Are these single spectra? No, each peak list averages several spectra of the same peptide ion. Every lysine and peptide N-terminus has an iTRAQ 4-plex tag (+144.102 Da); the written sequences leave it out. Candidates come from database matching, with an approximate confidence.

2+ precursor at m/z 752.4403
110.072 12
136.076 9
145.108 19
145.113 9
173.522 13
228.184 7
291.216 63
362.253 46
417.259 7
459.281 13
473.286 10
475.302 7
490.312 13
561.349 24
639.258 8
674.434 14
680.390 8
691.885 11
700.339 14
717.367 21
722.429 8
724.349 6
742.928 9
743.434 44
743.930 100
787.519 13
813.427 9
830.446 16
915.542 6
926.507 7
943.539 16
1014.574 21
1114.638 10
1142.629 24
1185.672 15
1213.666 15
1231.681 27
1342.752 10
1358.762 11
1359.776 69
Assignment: ASREEILAQAK
Estimated confidence: 0.99
Calculated mass: 1502.8660 Da | Share of listed intensity explained: 70% | Bond coverage: 7 of 10 | Order not fixed by the main ion series: A1-R3
Fragment assignments:
mz,ion
145.108,tag ion
291.216,y1
362.253,y2
459.281,b3
473.286,y3-NH3
490.312,y3
561.349,y4
674.434,y5
700.339,b5-NH3
717.367,b5
743.434,precursor-H2O++
743.930,precursor-NH3++
787.519,y6
813.427,b6-NH3
830.446,b6
915.542,a7
926.507,b7-NH3
943.539,b7
1014.574,b8
1114.638,a9
1142.629,b9
1185.672,a10
1213.666,b10

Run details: The sample analysed here came from Plasmodium falciparum. MS2 fragmentation method: HCD.